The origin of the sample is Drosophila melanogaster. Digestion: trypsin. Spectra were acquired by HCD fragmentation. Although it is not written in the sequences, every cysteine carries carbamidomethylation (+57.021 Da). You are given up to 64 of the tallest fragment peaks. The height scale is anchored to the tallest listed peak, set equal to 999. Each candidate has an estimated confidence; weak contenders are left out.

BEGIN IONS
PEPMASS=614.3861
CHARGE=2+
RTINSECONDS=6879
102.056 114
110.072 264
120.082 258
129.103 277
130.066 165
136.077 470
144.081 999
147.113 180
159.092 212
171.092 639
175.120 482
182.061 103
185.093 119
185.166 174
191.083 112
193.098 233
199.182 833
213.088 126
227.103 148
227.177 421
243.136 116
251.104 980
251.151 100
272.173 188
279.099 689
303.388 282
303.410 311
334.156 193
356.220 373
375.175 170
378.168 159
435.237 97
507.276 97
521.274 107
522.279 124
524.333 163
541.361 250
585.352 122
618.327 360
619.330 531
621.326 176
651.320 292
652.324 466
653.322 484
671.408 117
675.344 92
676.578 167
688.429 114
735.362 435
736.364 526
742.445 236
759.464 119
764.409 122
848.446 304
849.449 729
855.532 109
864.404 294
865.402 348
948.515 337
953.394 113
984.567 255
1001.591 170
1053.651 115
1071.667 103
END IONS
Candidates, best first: {"IIEIAFPLRR": "99%"}
Mods: none
Monoisotopic mass: 1226.7499 Da
Error: +6.3 ppm
Intensity explained: 23%
Bonds covered: 6 of 9
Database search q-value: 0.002
Protein: Glutamate dehydrogenase, mitochondrial (Gdh, P54385)
Precursor neutral mass: 1226.758 Da
Specificity: one end was not made by the enzyme
Fragment ions:
ion	m/z
y1	175.120
y4	541.361
y5	688.429
y6	759.464
y8	1001.591
b2	227.177
b3	356.220
b9	1053.651
y4-17	524.333
y5-17	671.408
y6-17	742.445
y7-17	855.532
y8-17	984.567
a2	199.182
immonium E	102.056
immonium F	120.082